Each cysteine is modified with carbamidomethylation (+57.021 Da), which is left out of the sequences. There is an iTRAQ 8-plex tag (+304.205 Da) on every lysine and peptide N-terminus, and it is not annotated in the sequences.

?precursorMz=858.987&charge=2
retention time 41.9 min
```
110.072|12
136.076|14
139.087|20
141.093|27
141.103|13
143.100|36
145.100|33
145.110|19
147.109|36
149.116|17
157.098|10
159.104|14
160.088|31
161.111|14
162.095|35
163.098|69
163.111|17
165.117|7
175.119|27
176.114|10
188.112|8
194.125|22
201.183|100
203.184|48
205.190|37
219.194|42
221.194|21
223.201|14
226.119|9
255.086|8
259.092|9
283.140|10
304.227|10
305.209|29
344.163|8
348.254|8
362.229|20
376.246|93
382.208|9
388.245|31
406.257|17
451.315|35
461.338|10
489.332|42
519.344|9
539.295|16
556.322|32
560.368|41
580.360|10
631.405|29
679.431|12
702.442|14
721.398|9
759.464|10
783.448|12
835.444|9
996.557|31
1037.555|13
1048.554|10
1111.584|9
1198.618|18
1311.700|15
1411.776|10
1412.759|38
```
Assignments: 175.12: y1 +R; 556.32: y5; 783.45: y7 +NL; 996.56: y9 +NV; 1111.58: y10 +D; 1198.62: y11 +S; 1311.70: y12 +L; 406.26: b1 +T; 519.34: b2 +L; 721.40: b4 +SD; 835.44: b5 +N; 1048.55: b7 +VN; 539.30: y5-NH3
Hits:
- TLSDNVNLPQGVR	high
Explained intensity: 15%; Cleavages seen: 9 of 12; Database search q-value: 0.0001; Protein: Serine/threonine-protein kinase DCLK1 (DCLK1, O15075); Location: 94-106; Taxon: Homo sapiens; Order not fixed by the main ion series: P9-V12

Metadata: The sample was sourced from Homo sapiens. Experimental condition: material: uterosacral ligament connective tissue. The digestion used trypsin. Spectra from Q Exactive.